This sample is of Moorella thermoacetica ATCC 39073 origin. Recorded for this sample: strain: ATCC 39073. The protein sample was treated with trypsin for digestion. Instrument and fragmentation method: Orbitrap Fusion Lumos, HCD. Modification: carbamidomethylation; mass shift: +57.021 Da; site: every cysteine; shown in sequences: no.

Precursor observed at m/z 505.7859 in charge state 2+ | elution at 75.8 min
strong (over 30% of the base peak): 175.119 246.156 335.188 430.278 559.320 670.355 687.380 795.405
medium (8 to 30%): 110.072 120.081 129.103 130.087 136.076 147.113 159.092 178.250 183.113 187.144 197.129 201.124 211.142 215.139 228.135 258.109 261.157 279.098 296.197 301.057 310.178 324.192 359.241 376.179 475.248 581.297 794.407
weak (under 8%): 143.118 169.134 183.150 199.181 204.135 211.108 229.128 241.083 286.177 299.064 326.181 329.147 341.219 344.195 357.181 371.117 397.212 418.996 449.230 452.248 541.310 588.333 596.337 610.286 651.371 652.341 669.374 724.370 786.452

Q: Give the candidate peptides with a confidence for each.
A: (-17.03)-QLVQEALAR [0.99]

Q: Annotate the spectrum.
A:
y1	175.119
a2	197.129
internal-VQ	228.135
y2-NH3	229.128
y2	246.156
internal-QE	258.109
a3	296.197
b3	324.192
internal-QEA	329.147
y6-H2O 2+	335.188
internal-LVQ	341.219
y6 2+	344.195
y3	359.241
y4	430.278
b4	452.248
y5-H2O	541.310
y5	559.320
b5	581.297
y6-H2O	669.374
y6-NH3	670.355
y6	687.380
y7	786.452

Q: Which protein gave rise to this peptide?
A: Farnesyl diphosphate synthase (Moth_1513, Q2RIB7), residues 15 to 23; number of other genes with the same peptide: 3.

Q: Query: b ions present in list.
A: b3, b4 and b5.

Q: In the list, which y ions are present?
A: y1, y2, y3, y4, y5, y6 and y7.

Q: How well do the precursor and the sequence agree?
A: Theoretical m/z = 505.7851, thus error = +1.6 ppm.